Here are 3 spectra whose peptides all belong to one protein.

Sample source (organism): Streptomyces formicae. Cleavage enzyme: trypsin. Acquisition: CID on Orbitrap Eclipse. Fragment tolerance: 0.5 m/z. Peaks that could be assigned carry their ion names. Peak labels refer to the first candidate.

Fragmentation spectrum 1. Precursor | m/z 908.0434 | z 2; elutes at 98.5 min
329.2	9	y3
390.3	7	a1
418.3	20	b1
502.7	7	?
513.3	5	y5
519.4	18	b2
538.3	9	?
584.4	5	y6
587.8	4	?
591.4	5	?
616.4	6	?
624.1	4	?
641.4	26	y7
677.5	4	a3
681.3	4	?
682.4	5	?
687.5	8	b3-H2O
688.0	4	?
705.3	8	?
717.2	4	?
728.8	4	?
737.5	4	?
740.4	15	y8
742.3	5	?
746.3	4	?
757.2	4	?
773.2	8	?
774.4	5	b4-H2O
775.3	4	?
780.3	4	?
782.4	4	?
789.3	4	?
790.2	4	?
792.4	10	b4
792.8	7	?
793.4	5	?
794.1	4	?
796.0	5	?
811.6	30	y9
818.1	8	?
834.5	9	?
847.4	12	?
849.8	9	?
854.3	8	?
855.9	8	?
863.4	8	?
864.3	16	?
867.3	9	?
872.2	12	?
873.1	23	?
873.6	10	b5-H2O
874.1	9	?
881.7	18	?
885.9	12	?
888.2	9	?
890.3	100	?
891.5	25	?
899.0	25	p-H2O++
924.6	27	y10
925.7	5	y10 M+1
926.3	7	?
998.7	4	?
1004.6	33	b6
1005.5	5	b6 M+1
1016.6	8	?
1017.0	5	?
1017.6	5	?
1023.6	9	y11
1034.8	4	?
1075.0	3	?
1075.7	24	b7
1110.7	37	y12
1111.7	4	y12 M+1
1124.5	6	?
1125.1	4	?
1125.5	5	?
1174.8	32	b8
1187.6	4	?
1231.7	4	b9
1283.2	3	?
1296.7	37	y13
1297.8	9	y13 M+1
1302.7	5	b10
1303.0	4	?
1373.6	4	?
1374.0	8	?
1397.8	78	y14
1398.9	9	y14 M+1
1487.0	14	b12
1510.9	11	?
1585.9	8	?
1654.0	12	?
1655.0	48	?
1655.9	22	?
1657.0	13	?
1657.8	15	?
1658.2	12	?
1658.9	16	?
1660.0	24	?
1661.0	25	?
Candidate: [TMTpro]-LTWSVIAVGAALPGR, 99%

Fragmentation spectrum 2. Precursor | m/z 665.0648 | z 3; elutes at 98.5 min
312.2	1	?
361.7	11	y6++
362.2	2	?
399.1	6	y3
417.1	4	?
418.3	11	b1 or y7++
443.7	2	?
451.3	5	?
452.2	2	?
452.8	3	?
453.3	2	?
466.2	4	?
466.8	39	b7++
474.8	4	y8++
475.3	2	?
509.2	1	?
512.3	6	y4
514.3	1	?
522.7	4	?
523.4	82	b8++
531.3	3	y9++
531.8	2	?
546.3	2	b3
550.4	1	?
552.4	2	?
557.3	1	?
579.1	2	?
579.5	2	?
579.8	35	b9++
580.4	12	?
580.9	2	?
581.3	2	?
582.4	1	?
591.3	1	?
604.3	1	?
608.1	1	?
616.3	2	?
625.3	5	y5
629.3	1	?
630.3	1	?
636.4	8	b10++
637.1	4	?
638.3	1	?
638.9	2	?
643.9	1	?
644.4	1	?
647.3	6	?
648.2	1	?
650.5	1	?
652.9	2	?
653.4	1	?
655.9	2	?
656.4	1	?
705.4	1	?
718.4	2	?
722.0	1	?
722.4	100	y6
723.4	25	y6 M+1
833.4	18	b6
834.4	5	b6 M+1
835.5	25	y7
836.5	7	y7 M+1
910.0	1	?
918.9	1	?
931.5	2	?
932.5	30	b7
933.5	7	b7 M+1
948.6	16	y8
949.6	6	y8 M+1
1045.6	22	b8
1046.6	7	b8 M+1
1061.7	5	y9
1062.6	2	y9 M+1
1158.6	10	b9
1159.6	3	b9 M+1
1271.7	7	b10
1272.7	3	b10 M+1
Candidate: [TMTpro]-IGAGDDVLLLPLLSHR, 99%

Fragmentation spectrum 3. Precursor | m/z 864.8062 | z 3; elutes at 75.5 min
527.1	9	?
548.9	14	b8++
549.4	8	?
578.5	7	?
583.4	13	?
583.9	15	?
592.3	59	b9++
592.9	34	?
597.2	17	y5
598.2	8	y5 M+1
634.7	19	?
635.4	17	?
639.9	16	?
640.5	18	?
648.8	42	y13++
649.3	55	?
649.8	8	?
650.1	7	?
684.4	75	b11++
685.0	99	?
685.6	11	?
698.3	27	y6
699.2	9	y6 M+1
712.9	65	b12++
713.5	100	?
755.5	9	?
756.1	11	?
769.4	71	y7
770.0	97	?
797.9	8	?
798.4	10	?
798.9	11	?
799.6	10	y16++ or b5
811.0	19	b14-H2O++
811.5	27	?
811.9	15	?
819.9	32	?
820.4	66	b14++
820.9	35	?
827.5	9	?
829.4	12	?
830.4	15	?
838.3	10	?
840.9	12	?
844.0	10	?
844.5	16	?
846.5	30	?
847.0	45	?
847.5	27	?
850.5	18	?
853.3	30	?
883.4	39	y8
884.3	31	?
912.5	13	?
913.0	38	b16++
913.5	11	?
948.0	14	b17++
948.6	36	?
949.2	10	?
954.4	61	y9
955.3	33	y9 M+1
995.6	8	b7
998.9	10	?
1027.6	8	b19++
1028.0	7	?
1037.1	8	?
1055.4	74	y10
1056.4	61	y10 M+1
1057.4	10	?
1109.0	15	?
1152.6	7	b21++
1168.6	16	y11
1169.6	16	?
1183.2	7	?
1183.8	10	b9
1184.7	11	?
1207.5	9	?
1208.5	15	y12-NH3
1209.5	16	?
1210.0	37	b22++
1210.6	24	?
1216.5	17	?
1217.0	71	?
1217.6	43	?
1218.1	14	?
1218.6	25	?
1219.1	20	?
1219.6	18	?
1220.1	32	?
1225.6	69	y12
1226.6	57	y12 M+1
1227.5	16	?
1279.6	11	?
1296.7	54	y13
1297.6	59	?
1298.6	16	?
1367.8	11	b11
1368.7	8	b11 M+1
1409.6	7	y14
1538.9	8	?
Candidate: [TMTpro]-LRPGAPVTSIAGLTANATGYSDR, 99%

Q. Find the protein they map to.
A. Cytochrome P450 (KY5_6246, A0A291QIF7).

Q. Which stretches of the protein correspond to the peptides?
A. LTWSVIAVGAALPGR (143-157), LRPGAPVTSIAGLTANATGYSDR (158-180), IGAGDDVLLLPLLSHR (250-265).

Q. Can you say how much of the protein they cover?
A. 54 of the 351 residues, or 15%.